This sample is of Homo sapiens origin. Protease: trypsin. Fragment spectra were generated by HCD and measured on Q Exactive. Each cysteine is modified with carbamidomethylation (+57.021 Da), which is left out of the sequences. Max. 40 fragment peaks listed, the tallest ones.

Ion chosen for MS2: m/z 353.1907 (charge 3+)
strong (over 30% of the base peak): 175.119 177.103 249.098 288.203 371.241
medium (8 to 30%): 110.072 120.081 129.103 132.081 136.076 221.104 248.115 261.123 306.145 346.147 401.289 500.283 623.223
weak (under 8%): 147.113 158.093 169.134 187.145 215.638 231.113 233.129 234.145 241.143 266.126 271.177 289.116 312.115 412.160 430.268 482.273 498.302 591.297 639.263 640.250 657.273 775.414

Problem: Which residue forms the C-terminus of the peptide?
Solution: Arginine (R).

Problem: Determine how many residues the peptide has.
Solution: The peptide has 8 residues.

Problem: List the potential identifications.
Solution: QHYNNLLR, 0.99

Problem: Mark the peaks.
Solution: 110.072 (imm. H), 136.076 (imm. Y), 158.093 (y1-NH3), 175.119 (y1), 248.115 (b2-H2O), 249.098 (b2-NH3), 266.126 (b2), 271.177 (y2-NH3), 288.203 (y2), 401.289 (y3), 412.160 (b3-NH3), 498.302 (y4-NH3), 639.263 (b5-H2O), 640.250 (b5-NH3), 657.273 (b5), 775.414 (y6-NH3)

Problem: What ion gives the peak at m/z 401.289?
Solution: That peak, m/z 401.289, is y3: the last 3 residues (LLR), charge 1+.

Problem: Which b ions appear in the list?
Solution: b2 and b5.

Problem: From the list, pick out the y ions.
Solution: y1, y2 and y3.